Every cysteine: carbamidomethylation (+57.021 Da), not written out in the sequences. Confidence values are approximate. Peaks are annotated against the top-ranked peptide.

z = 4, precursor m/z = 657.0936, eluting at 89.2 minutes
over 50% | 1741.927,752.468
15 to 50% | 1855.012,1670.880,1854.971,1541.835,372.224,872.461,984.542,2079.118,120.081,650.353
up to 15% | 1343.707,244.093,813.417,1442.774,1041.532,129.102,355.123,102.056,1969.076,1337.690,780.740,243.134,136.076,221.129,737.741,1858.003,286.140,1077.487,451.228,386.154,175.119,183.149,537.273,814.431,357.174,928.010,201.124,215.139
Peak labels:
175.119 y1
1343.707 y11
1442.774 y12
1541.835 y13
1670.880 y14
1741.927 y15
1855.012 y16
928.010 y16^2
984.542 y17^2
737.741 y19^3
780.740 y20^3
286.140 b3
2079.118 y18-NH3
215.139 internal-LE-CO
243.134 internal-LE
244.093 internal-DQ
357.174 internal-DQL
102.056 imm E
Sequence: DGLEDQLLAEVVKVERPDLEAMR (90%)
Modifications: none
Monoisotopic mass: 2624.3480 Da
Error: -1.0 ppm
Backbone bonds with an ion: 10 of 22
Protein match: Male fertility factor kl5 (kl-5, Q5LJN5)
Measured neutral mass: 2624.345 Da

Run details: Sample from Drosophila melanogaster. Sample conditions: strain: w1118; material: sperm from seminal vesicles; time: 7 days old; medium: cornmeal medium. Proteolytic enzyme: trypsin. Data acquired on Q Exactive.